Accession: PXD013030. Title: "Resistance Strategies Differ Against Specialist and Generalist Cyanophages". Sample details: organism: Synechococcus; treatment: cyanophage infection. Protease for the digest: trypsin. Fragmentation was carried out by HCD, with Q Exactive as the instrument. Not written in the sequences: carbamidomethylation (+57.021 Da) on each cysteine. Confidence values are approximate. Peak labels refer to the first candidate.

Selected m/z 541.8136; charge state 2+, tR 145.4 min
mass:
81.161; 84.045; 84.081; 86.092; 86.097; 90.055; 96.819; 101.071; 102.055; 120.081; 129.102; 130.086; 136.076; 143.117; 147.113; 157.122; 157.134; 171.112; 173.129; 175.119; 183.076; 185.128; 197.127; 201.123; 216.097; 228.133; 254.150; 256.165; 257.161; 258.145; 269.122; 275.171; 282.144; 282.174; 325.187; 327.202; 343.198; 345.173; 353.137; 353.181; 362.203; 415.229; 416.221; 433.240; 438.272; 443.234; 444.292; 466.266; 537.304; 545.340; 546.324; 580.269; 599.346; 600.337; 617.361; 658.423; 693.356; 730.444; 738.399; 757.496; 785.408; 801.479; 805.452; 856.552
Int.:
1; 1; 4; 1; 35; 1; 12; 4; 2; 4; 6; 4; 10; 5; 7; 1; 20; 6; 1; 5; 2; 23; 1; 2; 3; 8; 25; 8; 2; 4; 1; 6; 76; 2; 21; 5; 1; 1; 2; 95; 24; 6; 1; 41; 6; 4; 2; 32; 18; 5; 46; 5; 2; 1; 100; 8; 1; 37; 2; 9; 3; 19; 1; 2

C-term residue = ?
K (lysine).

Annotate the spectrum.
m/z 84.045: a1
m/z 84.081: imm K-NH3
m/z 86.097: imm L/I
m/z 101.071: imm Q
m/z 129.102: y1-H2O
m/z 130.086: y1-NH3
m/z 143.117: AV-CO internal
m/z 147.113: y1
m/z 157.134: AL-CO internal
m/z 171.112: AV internal
m/z 183.076: b2
m/z 185.128: AL internal
m/z 216.097: SQ internal
m/z 254.150: a3
m/z 256.165: ALA internal
m/z 257.161: y2-H2O
m/z 258.145: y2-NH3
m/z 275.171: y2
m/z 282.144: b3
m/z 325.187: a4
m/z 343.198: AIAS internal
m/z 345.173: y3-NH3
m/z 353.181: b4
m/z 362.203: y3
m/z 415.229: y4-H2O
m/z 433.240: y4
m/z 438.272: a5
m/z 466.266: b5
m/z 537.304: b6
m/z 546.324: y5
m/z 599.346: y6-H2O
m/z 600.337: y6-NH3
m/z 617.361: y6
m/z 730.444: y7
m/z 801.479: y8

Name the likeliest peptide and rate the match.
(pyro)-QAVALAIASQK (very strong, 99%)

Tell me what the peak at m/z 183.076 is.
m/z 183.076 = b2; the first 2 residues (QA), charge 1+.

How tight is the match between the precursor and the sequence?
Theoretical m/z 541.8139; mass error -0.5 ppm.